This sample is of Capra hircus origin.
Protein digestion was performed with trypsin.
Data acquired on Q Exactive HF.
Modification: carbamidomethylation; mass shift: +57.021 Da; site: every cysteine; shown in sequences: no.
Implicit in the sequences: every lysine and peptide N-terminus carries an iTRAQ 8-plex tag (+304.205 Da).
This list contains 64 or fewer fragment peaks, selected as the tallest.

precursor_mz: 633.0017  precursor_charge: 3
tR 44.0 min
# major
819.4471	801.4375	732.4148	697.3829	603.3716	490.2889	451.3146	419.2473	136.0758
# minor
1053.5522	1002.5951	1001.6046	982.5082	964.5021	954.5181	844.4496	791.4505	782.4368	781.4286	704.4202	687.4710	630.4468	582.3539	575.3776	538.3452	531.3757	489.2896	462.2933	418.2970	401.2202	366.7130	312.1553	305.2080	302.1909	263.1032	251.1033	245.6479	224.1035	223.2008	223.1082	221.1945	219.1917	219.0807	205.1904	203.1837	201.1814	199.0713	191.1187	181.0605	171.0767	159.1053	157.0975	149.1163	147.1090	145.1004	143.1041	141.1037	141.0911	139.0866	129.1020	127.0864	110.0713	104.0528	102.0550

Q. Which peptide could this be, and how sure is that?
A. NALESYAFN[Deamidated]MK, probability 99%

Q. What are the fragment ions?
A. 451.3146 -> y1; 582.3539 -> y2; 697.3829 -> y3; 844.4496 -> y4; 490.2889 -> b2; 603.3716 -> b3; 732.4148 -> b4; 819.4471 -> b5; 982.5082 -> b6; 1053.5522 -> b7; 801.4375 -> b5-H2O; 964.5021 -> b6-H2O; 462.2933 -> a2; 575.3776 -> a3; 704.4202 -> a4; 791.4505 -> a5; 954.5181 -> a6; 223.1082 -> internal SY-CO; 251.1033 -> internal SY; 263.1032 -> internal FN[Deamidated]; 102.0550 -> immonium E; 104.0528 -> immonium M; 136.0758 -> immonium Y; 305.2080 -> whole tag